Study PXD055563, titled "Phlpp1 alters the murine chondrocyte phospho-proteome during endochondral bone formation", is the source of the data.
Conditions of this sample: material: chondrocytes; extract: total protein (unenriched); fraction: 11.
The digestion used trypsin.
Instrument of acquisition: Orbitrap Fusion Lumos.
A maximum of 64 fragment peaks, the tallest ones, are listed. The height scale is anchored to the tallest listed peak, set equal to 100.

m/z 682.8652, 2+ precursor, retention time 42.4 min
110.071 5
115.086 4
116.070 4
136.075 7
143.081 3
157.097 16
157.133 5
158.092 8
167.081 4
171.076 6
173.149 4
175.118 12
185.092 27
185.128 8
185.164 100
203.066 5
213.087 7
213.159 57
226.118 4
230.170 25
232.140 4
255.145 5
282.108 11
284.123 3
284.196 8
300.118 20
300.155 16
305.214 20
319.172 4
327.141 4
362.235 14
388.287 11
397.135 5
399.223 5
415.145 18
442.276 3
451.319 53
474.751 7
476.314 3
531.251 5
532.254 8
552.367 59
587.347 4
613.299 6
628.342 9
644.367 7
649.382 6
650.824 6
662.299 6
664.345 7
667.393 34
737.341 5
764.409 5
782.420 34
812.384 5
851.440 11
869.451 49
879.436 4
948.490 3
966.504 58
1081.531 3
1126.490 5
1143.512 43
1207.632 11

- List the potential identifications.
  #1 VLADPSDDTK[TMTpro] (very high)

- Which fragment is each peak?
  int. PS-CO at 157.097, int. LA-CO at 157.133, int. PS-H2O at 167.081, int. PS at 185.092, int. LA at 185.128, a2 at 185.164, int. SD at 203.066, int. DP at 213.087, b2 at 213.159, int. DPS-H2O at 282.108, int. ADP at 284.123, b3 at 284.196, int. DPS at 300.118, int. LAD at 300.155, whole tag at 305.214, b4 at 399.223, int. DPSD at 415.145, y1 at 451.319, y6-H2O^2 at 474.751, y2 at 552.367, y3-H2O at 649.382, y3 at 667.393, y4-H2O at 764.409, y4 at 782.420, y5-H2O at 851.440, y5 at 869.451, y6-H2O at 948.490, y6 at 966.504, y7 at 1081.531

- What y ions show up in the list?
  y1, y2, y3, y4, y5, y6 and y7.

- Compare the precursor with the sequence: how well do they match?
  Calculated m/z 682.8651 implies an error of +0.2 ppm.

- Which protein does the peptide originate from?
  Plectin (Plec, Q9QXS1), residues 3645 to 3654.